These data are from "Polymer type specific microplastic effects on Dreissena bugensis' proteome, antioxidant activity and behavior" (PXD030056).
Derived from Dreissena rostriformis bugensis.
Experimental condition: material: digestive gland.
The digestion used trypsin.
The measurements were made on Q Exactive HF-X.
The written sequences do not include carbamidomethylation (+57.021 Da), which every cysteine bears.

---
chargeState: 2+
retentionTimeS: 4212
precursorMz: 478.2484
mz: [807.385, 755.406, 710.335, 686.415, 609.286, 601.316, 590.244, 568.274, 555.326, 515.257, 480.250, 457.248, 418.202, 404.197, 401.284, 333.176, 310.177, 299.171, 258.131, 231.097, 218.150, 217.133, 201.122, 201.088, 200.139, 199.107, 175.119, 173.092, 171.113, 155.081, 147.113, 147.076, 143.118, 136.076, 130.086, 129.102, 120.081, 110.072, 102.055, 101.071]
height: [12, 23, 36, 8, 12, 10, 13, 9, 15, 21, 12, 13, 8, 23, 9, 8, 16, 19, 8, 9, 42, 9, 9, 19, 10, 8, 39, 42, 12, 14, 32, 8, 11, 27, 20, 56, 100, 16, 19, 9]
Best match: AEGLQFYK [98%]
Mods: none
Molecular formula: C45H66N10O13
Mass error: +1.2 ppm
Matched intensity: 51%
Backbone bonds with an ion: 4 of 7
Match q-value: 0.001
Ion assignments: 147.113: y1 | 310.177: y2 | 457.248: y3 | 755.406: y6 | 201.088: b2 | 129.102: y1-H2O | 130.086: y1-NH3 | 568.274: y4-NH3 | 173.092: a2 | 299.171: int(GLQ) | 101.071: imm(Q) | 102.055: imm(E) | 120.081: imm(F) | 136.076: imm(Y)